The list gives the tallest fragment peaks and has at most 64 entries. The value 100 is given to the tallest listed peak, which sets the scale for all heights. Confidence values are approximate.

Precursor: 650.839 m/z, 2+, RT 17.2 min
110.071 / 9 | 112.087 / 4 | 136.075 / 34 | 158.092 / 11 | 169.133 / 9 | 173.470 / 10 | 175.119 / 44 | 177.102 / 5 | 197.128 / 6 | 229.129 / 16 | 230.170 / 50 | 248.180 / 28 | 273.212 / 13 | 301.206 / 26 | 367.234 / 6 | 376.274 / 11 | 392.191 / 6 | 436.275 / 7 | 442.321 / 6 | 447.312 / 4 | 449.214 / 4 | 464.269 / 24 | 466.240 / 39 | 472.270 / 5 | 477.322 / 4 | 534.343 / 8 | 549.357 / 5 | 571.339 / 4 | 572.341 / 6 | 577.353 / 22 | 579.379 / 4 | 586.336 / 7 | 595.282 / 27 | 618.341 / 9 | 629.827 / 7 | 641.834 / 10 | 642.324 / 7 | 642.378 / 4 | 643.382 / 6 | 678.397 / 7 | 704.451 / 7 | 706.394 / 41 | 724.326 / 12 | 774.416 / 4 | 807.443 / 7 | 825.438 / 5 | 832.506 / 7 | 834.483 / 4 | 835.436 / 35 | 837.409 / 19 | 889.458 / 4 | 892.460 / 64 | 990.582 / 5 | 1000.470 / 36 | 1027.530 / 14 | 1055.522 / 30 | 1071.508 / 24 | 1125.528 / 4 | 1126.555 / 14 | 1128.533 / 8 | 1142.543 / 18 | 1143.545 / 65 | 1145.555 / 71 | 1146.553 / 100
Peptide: (+229.16)-AYLEEGYAR [99%]
Monoisotopic mass: 1299.6662 Da | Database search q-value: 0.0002 | Taxon: Chaetomium thermophilum | Observed mass: 1299.663 Da | Residues the ladder does not order: none
Peaks accounted for:
110.071 / 9 (?) | 112.087 / 4 (Imm-R-NH3) | 136.075 / 34 (Imm-Y) | 158.092 / 11 (y1-NH3) | 169.133 / 9 (?) | 173.470 / 10 (?) | 175.119 / 44 (y1) | 177.102 / 5 (?) | 197.128 / 6 (?) | 229.129 / 16 (y2-NH3) | 230.170 / 50 (intact tag) | 248.180 / 28 (?) | 273.212 / 13 (a1) | 301.206 / 26 (b1) | 367.234 / 6 (?) | 376.274 / 11 (?) | 392.191 / 6 (y3-NH3) | 436.275 / 7 (a2) | 442.321 / 6 (?) | 447.312 / 4 (?) | 449.214 / 4 (y4-NH3) | 464.269 / 24 (b2) | 466.240 / 39 (y4) | 472.270 / 5 (?) | 477.322 / 4 (?) | 534.343 / 8 (?) | 549.357 / 5 (a3) | 571.339 / 4 (?) | 572.341 / 6 (?) | 577.353 / 22 (b3) | 579.379 / 4 (?) | 586.336 / 7 (?) | 595.282 / 27 (y5) | 618.341 / 9 (?) | 629.827 / 7 (?) | 641.834 / 10 (precursor-H2O(2+)) | 642.324 / 7 (precursor-NH3(2+)) | 642.378 / 4 (?) | 643.382 / 6 (?) | 678.397 / 7 (a4) | 704.451 / 7 (?) | 706.394 / 41 (b4) | 724.326 / 12 (y6) | 774.416 / 4 (?) | 807.443 / 7 (a5) | 825.438 / 5 (?) | 832.506 / 7 (?) | 834.483 / 4 (?) | 835.436 / 35 (b5) | 837.409 / 19 (y7) | 889.458 / 4 (?) | 892.460 / 64 (b6) | 990.582 / 5 (?) | 1000.470 / 36 (y8) | 1027.530 / 14 (a7) | 1055.522 / 30 (b7) | 1071.508 / 24 (?) | 1125.528 / 4 (?) | 1126.555 / 14 (b8) | 1128.533 / 8 (?) | 1142.543 / 18 (?) | 1143.545 / 65 (?) | 1145.555 / 71 (?) | 1146.553 / 100 (?)

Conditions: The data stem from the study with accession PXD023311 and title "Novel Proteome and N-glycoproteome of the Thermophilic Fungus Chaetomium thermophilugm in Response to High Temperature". The origin of the sample is Thermochaetoides thermophila. Recorded for this sample: strain: CGMCC 3.17990; material: mycelium; medium: CCM medium; time: 3 days growth; temperature: 30, 50 and 55 °C mixed in one TMT set; fraction: 9. The digestion used trypsin. Tandem mass spectra were obtained on Q Exactive Plus by means of HCD fragmentation.